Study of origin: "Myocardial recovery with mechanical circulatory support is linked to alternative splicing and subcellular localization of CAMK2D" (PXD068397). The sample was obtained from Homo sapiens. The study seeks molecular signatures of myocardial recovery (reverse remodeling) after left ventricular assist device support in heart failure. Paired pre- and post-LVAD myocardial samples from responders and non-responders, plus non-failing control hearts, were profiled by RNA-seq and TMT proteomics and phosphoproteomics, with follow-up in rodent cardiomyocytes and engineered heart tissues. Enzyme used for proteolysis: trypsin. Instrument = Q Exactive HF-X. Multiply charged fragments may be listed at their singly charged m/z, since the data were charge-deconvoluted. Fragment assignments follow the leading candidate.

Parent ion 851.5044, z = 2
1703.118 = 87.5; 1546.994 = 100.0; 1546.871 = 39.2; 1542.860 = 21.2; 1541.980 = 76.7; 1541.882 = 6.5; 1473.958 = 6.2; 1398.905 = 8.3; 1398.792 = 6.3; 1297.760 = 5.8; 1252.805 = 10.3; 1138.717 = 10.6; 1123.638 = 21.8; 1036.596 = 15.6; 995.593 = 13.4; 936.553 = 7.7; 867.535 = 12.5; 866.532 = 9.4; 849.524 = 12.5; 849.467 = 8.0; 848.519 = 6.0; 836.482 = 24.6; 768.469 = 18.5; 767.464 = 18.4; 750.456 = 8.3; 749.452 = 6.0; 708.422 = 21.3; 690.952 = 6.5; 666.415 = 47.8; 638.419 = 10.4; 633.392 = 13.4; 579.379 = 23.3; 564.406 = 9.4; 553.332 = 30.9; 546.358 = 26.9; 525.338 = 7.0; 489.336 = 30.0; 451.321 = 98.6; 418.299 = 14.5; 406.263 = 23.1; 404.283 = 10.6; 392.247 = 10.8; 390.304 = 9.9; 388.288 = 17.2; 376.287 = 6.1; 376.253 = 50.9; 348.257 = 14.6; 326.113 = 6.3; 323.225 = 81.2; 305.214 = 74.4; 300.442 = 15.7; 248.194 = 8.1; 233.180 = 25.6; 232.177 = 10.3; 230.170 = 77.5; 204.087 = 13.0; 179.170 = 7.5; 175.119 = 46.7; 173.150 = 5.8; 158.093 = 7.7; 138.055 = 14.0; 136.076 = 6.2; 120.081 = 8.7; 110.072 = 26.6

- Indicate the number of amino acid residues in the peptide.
  9 amino acid residues.

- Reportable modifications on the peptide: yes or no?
  Yes, namely a TMTpro tag on the N-terminus and a TMTpro tag on K9.

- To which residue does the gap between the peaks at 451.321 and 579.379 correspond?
  Observed 128.058, residue mass 128.059, matched to glutamine (Q).

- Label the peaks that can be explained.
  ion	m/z
y1	451.321
y2	579.379
y3	708.422
y4	836.482
y6	1036.596
b1	406.263
b2	553.332
b3	666.415
b4	767.464
b5	866.532
b7	1123.638
b4-H2O	749.452
b5-H2O	848.519
a2	525.338
a3	638.419
immonium F	120.081
tag ion	305.214
b4 isotope	768.469

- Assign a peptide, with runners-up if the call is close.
  (+304.21)-TFLTVQEQK(+304.21) - secure

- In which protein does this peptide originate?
  Titin (TTN, Q8WZ42), residues 8973 to 8981.

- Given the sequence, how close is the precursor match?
  With a calculated m/z of 851.5052, the error comes to -0.9 ppm.

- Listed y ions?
  y1, y2, y3, y4 and y6.

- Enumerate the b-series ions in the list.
  b1, b2, b3, b4, b5 and b7.